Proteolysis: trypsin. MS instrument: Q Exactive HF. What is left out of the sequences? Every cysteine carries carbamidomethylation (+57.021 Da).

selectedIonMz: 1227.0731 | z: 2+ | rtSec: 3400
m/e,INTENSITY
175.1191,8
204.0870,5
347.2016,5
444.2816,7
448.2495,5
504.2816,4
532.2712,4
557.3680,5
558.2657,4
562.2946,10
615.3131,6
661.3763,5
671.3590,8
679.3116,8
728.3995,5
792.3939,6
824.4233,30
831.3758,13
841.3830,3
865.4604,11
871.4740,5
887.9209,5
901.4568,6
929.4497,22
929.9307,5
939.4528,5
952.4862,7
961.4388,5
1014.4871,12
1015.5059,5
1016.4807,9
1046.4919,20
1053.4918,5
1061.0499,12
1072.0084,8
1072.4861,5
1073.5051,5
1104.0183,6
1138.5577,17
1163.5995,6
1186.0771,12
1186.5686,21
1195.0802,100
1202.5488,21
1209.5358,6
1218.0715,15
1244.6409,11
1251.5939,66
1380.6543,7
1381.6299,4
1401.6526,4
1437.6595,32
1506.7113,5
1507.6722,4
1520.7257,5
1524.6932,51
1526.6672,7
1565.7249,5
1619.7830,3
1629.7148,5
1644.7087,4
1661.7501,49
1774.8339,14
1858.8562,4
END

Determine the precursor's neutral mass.
2452.132 Da, from (m/z − 1.00728) × 2.

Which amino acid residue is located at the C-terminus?
Arginine [R].

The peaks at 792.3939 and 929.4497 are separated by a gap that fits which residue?
The spacing of 137.0558 matches histidine (H), whose residue mass is 137.0589.

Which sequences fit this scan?
FVDGLM[Oxidation]IHSGEPTNDYVNTATR (99%)

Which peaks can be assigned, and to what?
{"y_1 +R": 175.1191, "y_3 +AT": 347.2016, "y_4 +T": 448.2495, "y_5 +N": 562.2946, "y_7 +YV": 824.4233, "y_8 +D": 939.4528, "y_9 +N": 1053.4918, "y_11 +PT": 1251.5939, "y_13 +GE": 1437.6595, "y_14 +S": 1524.6932, "y_15 +H": 1661.7501, "y_15²⁺": 831.3758, "y_16 +I": 1774.8339, "y_16²⁺": 887.9209, "y_17²⁺ +M[Oxidation]": 961.4388, "y_19²⁺ +GL": 1046.4919, "b_5": 532.2712, "b_6 +M[Oxidation]": 679.3116, "b_7 +I": 792.3939, "b_8 +H": 929.4497, "b_9 +S": 1016.4807, "b_10 +G": 1073.5051, "b_11 +E": 1202.5488, "b_15": 1629.7148, "y_14-NH3": 1507.6722, "y_15-NH3": 1644.7087, "y_19-CH4SO²⁺": 1014.4871, "b_6-CH4SO": 615.3131, "b_7-CH4SO": 728.3995, "b_8-CH4SO": 865.4604, "b_9-CH4SO": 952.4862, "b_11-CH4SO": 1138.5577, "b_15-CH4SO": 1565.7249, "a_5": 504.2816, "a_8": 901.4568, "prec-CH4SO²⁺": 1195.0802, "prec-H2O²⁺": 1218.0715}

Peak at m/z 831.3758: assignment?
The m/z 831.3758 peak is y_15²⁺, meaning the last 15 residues (HSGEPTNDYVNTATR), charge 2+.

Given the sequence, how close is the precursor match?
Theory gives m/z 1227.0737; the error is then -0.5 ppm.

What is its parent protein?
40S ribosomal protein S3 (100114225, A0A7M7GAL4), residues 153 to 174.